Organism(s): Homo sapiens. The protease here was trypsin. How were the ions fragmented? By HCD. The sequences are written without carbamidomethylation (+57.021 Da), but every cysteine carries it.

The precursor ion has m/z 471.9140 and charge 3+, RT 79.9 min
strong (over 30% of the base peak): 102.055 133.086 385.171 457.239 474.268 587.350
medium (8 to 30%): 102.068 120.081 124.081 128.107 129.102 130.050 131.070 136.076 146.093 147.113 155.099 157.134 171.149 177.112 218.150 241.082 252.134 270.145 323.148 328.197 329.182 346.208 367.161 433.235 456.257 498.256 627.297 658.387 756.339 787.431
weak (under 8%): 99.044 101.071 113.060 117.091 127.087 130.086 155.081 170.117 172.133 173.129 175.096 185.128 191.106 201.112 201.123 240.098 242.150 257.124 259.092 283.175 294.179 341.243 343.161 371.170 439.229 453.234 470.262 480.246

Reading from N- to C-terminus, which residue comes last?
That is lysine (K).

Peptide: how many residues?
The peptide has 12 residues.

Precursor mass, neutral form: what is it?
1412.720 Da = 3 × (m/z − 1.00728).

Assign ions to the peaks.
| m/z | ion |
|---|---|
| 101.071 | immonium Q |
| 102.055 | immonium E |
| 128.107 | a1+ |
| 129.102 | y1-H2O+ |
| 130.086 | y1-NH3+ |
| 147.113 | y1+ |
| 157.134 | internal-AL-CO |
| 185.128 | internal-AL |
| 201.123 | y2-NH3+ |
| 218.150 | y2+ |
| 241.082 | internal-EE-H2O |
| 242.150 | a2+ |
| 252.134 | b2-H2O+ |
| 257.124 | internal-QQ |
| 259.092 | internal-EE |
| 270.145 | b2+ |
| 294.179 | y5++ |
| 328.197 | y3-H2O+ |
| 329.182 | y3-NH3+ |
| 343.161 | internal-NDL |
| 346.208 | y3+ |
| 367.161 | b3-H2O+ |
| 385.171 | b3+ |
| 456.257 | y4-H2O+ |
| 457.239 | y4-NH3+ |
| 470.262 | a4+ |
| 474.268 | y4+ |
| 480.246 | b4-H2O+ |
| 498.256 | b4+ |
| 587.350 | y5+ |
| 627.297 | b5+ |
| 658.387 | y6+ |
| 756.339 | b6+ |
| 787.431 | y7+ |

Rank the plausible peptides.
(ac)-LNDLEEALQQAK (high)

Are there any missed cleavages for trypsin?
None present.

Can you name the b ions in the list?
b2, b3, b4, b5 and b6.